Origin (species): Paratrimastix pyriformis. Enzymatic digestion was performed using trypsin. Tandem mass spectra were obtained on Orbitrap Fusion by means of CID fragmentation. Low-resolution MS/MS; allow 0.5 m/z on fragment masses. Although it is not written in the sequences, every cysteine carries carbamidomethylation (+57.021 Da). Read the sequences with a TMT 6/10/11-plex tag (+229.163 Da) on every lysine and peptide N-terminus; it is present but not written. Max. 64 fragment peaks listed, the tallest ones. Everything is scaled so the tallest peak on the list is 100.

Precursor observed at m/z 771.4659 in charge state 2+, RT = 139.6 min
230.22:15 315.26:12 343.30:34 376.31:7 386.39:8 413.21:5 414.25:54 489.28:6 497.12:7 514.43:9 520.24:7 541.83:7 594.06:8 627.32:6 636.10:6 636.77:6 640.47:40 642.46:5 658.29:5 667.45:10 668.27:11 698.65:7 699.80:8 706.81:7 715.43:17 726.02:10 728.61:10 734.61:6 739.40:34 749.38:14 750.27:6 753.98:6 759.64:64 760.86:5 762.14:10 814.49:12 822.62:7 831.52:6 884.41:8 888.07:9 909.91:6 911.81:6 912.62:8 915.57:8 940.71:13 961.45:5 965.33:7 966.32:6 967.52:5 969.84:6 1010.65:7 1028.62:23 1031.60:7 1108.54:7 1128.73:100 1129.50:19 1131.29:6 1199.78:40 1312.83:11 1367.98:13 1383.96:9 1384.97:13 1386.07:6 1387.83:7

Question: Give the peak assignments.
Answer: y4 (514.43), y5 +L (627.32), y6 +T (728.61), y8 +GV (884.41), y9 +F (1031.60), y10 +P (1128.73), y11 +A (1199.78), b1 +L (343.30), b2 +A (414.25), b4 +PF (658.29), b5 +G (715.43), b6 +V (814.49), b7 +T (915.57), b8 +L (1028.62), b11 +PLE (1367.98), b4-H2O (640.47), b8-H2O (1010.65), a1 (315.26), a2 (386.39)

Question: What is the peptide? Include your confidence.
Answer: LAPFGVTLPLER - secure, 99%

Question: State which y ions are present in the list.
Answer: y4, y5, y6, y8, y9, y10 and y11.